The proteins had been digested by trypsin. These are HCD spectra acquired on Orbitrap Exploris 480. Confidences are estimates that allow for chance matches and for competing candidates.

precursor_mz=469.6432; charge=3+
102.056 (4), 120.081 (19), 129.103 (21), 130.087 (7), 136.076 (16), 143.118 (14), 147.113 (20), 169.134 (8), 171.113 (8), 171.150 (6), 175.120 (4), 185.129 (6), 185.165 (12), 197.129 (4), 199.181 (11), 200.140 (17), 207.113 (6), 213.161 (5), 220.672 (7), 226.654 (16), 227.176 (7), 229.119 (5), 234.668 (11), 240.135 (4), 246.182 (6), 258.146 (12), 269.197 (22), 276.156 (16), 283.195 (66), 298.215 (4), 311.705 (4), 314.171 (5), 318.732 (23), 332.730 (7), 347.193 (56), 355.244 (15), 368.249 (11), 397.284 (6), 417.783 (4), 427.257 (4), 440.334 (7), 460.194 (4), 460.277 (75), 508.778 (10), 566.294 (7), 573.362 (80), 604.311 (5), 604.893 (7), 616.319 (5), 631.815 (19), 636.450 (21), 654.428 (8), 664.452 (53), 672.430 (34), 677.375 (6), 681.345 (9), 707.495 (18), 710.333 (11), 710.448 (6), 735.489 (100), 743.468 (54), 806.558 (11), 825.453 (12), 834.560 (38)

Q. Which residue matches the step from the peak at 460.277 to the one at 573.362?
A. Peak-to-peak difference 113.085; matches leucine or isoleucine (L/I), residue mass 113.084.

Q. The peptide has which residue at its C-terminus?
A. K = lysine.

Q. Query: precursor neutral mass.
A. The value is 1405.908 Da, the product of (m/z − 1.00728) and 3.

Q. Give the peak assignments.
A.
147.113  y1 +K
276.156  y2 +E
347.193  y3 +A
460.277  y4 +I
573.362  y5 +I
672.430  y6 +V
743.468  y7 +A
604.893  y11++
654.428  y12++ +V
355.244  b3 +VVR
234.668  b4++ +I
283.195  b5++ +P
664.452  b6 +V
332.730  b6++
735.489  b7 +A
368.249  b7++
834.560  b8 +V
417.783  b8++
129.103  y1-H2O
130.087  y1-NH3
258.146  y2-H2O
171.150  a2
707.495  a7
806.558  a8
143.118  VA-CO internal
169.134  PV-CO internal
171.113  VA internal
185.129  IA internal
185.165  VI-CO internal
197.129  PV internal
199.181  II-CO internal
213.161  VI internal
227.176  II internal
298.215  IIA internal
314.171  IAE internal
397.284  AVII internal
427.257  IIAE internal
102.056  immonium E

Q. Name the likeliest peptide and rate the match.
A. VVRIPVAVIIAEK
Match probability: 99%

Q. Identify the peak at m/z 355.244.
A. That's b3 at m/z 355.244, in other words the first 3 residues (VVR), charge 1+.

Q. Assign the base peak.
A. m/z 735.489 = b7; the first 7 residues (VVRIPVA), charge 1+.